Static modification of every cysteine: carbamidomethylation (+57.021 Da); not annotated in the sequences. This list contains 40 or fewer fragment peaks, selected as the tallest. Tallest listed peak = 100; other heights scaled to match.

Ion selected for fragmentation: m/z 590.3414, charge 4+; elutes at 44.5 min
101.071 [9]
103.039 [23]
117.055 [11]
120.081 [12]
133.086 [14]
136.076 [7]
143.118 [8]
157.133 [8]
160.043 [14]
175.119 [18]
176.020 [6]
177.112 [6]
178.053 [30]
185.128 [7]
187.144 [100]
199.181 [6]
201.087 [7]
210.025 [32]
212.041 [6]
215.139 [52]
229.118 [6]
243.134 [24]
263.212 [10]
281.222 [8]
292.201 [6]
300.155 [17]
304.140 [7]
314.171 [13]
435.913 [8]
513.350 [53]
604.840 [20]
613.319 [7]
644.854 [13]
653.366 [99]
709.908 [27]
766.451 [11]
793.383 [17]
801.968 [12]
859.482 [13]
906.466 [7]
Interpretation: TLIEALDAIIPPERPTDKPLR (fairly high, 90%)
Calculated monoisotopic mass: 2357.3318 Da
Explained intensity: 67%
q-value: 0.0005
Observed mass: 2357.336 Da
Order not fixed by the main ion series: T1-L2, I3-L6, P12-D17, K18-L20
Fragment annotation:
- 157.13: int. AL-CO
- 175.12: y1
- 185.13: int. AL
- 187.14: a2
- 201.09: int. EA
- 215.14: b2
- 229.12: int. LD
- 243.13: int. IE
- 300.16: int. ALD
- 314.17: int. IEA
- 435.91: y11+++
- 513.35: y4
- 604.84: y10++
- 644.85: y11-NH3++
- 653.37: y11++
- 709.91: y12++
- 766.45: y13++
- 801.97: y14++
- 859.48: y15++

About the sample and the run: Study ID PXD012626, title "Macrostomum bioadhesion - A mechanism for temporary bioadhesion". In terms of species, the sample is from Macrostomum lignano. Sample conditions: strain: DV1; material: adhesive footprints. Enzyme used for proteolysis: trypsin. Run on Q Exactive, fragmented with HCD.